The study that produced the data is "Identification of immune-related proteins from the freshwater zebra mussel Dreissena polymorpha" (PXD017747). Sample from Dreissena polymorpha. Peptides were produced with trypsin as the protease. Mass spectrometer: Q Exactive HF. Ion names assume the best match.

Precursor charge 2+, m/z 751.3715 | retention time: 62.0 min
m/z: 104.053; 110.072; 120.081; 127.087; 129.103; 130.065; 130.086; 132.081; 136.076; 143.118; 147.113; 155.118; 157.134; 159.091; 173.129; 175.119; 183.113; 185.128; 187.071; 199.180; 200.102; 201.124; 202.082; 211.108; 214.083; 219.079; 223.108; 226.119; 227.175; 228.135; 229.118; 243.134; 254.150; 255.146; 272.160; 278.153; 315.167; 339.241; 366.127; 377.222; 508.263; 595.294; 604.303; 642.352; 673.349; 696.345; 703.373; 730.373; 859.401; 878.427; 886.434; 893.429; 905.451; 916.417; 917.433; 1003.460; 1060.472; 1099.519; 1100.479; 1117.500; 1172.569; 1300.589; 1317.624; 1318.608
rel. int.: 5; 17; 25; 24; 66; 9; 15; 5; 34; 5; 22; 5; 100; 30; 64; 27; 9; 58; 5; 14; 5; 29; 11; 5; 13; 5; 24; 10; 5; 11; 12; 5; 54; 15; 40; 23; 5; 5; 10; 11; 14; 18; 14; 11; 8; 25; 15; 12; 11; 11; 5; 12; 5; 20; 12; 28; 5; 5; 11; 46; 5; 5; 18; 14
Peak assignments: a2 157.134, y1-18 129.103, IS-28 internal 173.129, b2 185.128, b3-18 254.150, y10 1117.500, b3 272.160, imm. Y 136.076, IS internal 201.124, y9 1003.460, y6 696.345, y2 278.153, y1 147.113, y12 1317.624, y5 595.294, y1-17 130.086, y4 508.263, y10-17 1100.479, y3 377.222, y7 859.401, IN internal 228.135, NS internal 202.082, IS-18 internal 183.113, SIN internal 315.167, y12-17 1300.589, SM internal 219.079, imm. M 104.053
Top candidate: AISINSGYTSMVMK, confident
Modifications: none
Elemental formula: C64H108N16O21S2
Monoisotopic mass: 1500.7316 Da
Backbone bonds with an ion: 11 of 13
Source protein: Cation-transporting P-type ATPase N-terminal domain-containing protein (DPMN_121501, A0A9D4JTL6)
Taxon: Dreissena polymorpha
Observed mass: 1500.728 Da
Stretches of unproven order: A1-I2, S6-G7